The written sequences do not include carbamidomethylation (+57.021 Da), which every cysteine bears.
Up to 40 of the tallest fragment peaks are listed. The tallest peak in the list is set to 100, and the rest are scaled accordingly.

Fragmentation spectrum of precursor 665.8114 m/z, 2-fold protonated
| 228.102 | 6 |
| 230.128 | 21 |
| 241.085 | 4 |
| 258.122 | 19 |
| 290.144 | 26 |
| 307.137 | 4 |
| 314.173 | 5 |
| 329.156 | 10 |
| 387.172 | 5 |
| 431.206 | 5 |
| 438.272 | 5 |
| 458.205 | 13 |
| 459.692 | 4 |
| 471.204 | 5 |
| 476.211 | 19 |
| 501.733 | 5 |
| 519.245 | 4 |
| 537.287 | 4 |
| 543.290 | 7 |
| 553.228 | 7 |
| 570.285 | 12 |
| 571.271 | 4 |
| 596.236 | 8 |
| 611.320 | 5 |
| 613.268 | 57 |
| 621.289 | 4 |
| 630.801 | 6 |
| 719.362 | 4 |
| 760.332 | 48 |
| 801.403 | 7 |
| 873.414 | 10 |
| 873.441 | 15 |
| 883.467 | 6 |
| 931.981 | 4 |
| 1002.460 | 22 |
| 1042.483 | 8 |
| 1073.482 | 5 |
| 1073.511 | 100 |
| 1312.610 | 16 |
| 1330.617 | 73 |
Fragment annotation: 230.128 -> a_2+; 258.122 -> b_2+; 290.144 -> y_2+; 307.137 -> y_5++; 329.156 -> b_3+; 458.205 -> b_4+; 476.211 -> y_4+; 501.733 -> y_8++; 596.236 -> y_5-NH3+; 613.268 -> y_5+; 621.289 -> y_10-H2O++; 760.332 -> y_6+; 873.414 -> y_7+; 1002.460 -> y_8+; 1073.511 -> y_9+; 1330.617 -> p+
Candidate: AWAELFHADDR
P(correct): 0.99
Modifications: none
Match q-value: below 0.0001
Protein match: PAS-containing EAL phosphodiesterase (CCNA_01140, A0A0H3C782)
Protein positions: 49-59
Order not shown by the fragments: A1-W2, A8-D9, D10-R11

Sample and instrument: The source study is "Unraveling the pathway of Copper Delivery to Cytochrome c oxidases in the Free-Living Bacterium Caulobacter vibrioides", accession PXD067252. The material is from Caulobacter vibrioides NA1000. The sample: strain: NA1000; material: whole cells. The proteins underwent trypsin digestion. MS used: timsTOF Pro.